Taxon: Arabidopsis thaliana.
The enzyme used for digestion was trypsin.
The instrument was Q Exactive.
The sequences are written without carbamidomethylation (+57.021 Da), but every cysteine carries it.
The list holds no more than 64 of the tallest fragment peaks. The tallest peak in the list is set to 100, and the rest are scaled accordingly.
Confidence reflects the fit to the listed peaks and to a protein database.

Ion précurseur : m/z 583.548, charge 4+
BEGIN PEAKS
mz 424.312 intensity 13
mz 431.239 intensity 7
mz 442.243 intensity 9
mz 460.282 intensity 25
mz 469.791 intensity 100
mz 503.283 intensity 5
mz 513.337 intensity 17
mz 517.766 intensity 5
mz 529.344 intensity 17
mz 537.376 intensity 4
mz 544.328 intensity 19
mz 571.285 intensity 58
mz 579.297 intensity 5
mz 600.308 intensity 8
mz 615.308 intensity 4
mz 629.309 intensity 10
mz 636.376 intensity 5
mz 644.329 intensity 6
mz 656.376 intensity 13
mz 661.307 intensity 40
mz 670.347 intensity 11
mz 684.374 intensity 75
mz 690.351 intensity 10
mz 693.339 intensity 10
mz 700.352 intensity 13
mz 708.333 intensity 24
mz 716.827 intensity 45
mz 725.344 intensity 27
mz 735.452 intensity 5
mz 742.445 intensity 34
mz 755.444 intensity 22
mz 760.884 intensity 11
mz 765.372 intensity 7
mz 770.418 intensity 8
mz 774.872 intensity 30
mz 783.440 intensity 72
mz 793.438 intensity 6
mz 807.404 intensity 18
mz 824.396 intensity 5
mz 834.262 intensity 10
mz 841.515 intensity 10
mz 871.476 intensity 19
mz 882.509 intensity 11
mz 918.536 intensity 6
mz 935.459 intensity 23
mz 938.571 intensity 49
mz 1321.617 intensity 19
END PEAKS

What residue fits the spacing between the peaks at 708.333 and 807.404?
The difference is 99.071, which corresponds to valine (V), residue mass 99.068.

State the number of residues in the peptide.
Its length is 20 residues.

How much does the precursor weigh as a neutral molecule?
2330.163 Da, the result of (m/z minus 1.00728) times 4.

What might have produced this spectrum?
{"GRLDEIVVQGDDVQVEEM(ox)RK": "almost certain, 99%"}

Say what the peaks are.
  579.297 y4
  708.333 y5
  807.404 y6
  935.459 y7
  517.766 y8 2+
  1321.617 y11
  661.307 y11 2+
  725.344 y12 2+
  774.872 y13 2+
  824.396 y14 2+
  442.243 b4
  571.285 b5
  684.374 b6
  783.440 b7
  882.509 b8
  629.309 y11-CH4SO 2+
  693.339 y12-CH4SO 2+
  716.827 y12-NH3 2+
  690.351 b13-NH3 2+
  656.376 a6
  755.444 a7

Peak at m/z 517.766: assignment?
m/z 517.766, ion y8 2+, the last 8 residues (VQVEEMRK), charge 2+.

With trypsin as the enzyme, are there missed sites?
2 missed: after R2 and R19.

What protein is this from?
Protein COFACTOR ASSEMBLY OF COMPLEX C SUBUNIT B CCB1, chloroplastic (CCB1, Q9LSE4), residues 228 to 247 (not unique: other genes encoding it, 2).